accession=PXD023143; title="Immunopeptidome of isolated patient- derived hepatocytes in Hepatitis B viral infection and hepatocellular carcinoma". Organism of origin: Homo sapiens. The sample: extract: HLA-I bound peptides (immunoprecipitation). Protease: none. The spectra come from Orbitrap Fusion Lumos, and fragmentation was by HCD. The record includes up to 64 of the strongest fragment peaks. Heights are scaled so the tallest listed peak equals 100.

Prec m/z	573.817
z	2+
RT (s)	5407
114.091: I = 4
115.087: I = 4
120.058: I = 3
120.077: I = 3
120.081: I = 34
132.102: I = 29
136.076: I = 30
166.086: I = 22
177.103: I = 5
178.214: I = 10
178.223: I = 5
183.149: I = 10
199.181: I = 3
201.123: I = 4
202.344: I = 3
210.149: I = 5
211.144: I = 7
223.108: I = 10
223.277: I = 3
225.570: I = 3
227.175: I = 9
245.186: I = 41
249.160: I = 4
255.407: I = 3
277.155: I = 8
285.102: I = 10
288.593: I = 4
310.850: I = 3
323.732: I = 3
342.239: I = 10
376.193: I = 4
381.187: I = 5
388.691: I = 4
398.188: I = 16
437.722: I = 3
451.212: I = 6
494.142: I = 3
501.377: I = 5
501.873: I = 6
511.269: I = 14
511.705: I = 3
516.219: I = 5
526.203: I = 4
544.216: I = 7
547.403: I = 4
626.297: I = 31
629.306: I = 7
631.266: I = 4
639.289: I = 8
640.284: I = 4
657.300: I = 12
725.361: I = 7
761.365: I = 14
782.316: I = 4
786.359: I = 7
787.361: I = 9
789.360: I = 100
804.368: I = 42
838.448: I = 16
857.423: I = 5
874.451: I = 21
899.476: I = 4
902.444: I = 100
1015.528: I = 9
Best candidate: M(ox)HLIDYLLL (confidence 0.99)
PTMs: oxidation on M1 | Bonds covered: 7 of 8 | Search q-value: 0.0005 | Source protein: Kallistatin (SERPINA4, P29622) | Residues: 1-9 | Species: Homo sapiens | Measured neutral mass: 1145.619 Da | Residues the ladder does not order: M1-H2
Fragment annotation: y1-H2O at 114.091, y1 at 132.102, immonium Y at 136.076, y2-H2O at 227.175, y2 at 245.186, internal YL-CO at 249.160, internal YL at 277.155, b2 at 285.102, b3 at 398.188, b4 at 511.269, b5 at 626.297, b6-CH4SO at 725.361, a6 at 761.365, b6 at 789.360, b7-CH4SO at 838.448, a7 at 874.451, b7 at 902.444, b8 at 1015.528